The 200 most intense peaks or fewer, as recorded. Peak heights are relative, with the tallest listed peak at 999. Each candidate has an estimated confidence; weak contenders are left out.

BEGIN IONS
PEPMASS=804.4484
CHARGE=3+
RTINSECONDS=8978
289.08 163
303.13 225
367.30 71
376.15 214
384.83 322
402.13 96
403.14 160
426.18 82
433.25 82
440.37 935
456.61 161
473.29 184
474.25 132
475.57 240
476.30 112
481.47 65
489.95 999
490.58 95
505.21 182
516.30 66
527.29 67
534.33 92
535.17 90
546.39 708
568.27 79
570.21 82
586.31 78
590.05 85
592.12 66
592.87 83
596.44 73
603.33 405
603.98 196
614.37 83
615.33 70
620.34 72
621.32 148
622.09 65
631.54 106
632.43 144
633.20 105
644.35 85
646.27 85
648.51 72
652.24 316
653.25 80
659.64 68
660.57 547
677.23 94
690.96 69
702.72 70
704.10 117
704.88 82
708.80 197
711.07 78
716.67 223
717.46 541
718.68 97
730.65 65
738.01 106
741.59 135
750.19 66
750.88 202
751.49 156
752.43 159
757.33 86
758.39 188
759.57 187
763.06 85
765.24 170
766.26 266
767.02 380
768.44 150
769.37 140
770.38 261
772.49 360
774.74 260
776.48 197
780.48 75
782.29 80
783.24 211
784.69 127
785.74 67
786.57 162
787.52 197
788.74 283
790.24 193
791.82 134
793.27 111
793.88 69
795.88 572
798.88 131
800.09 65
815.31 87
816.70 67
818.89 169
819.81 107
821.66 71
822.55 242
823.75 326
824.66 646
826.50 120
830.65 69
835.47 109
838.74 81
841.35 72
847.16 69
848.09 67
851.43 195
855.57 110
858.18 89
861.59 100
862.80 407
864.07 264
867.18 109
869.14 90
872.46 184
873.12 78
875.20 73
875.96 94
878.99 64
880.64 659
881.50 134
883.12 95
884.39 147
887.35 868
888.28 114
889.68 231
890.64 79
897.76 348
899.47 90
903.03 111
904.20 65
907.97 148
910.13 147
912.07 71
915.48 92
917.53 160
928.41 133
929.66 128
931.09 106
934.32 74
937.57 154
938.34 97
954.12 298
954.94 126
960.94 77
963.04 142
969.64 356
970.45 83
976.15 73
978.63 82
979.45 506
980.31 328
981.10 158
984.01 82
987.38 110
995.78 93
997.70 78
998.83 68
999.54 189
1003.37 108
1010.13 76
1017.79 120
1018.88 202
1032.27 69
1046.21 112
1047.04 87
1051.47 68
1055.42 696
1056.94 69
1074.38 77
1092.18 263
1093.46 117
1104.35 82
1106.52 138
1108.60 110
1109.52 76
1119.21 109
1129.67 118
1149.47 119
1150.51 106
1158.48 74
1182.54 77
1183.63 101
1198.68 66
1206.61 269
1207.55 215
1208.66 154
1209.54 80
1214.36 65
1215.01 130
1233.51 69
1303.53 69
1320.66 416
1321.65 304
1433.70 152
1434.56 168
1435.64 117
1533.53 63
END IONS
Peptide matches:
* [+229.1629]-IIASHQVLNGGIVDIFSDQR [99%]
Chemical formula: C104[13C]4H176N29[15N]O32
Calculated mass: 2410.3171 Da
Error: +2.6 ppm
Matched intensity: 31%
Bond coverage: 16 of 19
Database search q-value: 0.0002
Protein: Microtubule-actin cross-linking factor 1, isoforms 1/2/3/4/5 (MACF1, Q9UPN3)
Location: 2725-2744
Stretches of unproven order: I1-A3, V13-D14
Explained peaks: b7++ 489.95; b6++ 440.37; b8++ 546.39; b18++ 1055.42; b15++ or y7 880.64; b11++ 660.57; y8 979.45; y12 1320.66; b9++ 603.33; y14++ 767.02; y8 13C 980.31; b14++ 823.75; y5 652.24; y12 13C 1321.65; b16++ 954.12; y11 1206.61; y2 303.13; y11 13C 1207.55; y11++ 603.98; y4 505.21; y6 765.24; y13 13C 1434.56; b5 751.49; y13 1433.70; y10 1149.47; b19++ 1119.21; y10 13C 1150.51; y16++ 899.47; b4 614.37; b7 or y18++ 978.63; y5 13C 653.25; b17++ 997.70; b4-H2O 596.44; b3 527.29

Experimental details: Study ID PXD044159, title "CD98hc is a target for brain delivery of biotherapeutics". The sample material stems from Homo sapiens. The proteins had been digested by trypsin. Data were collected with CID fragmentation on Orbitrap Fusion. Fragments were measured at unit resolution, so match them within 0.5 m/z.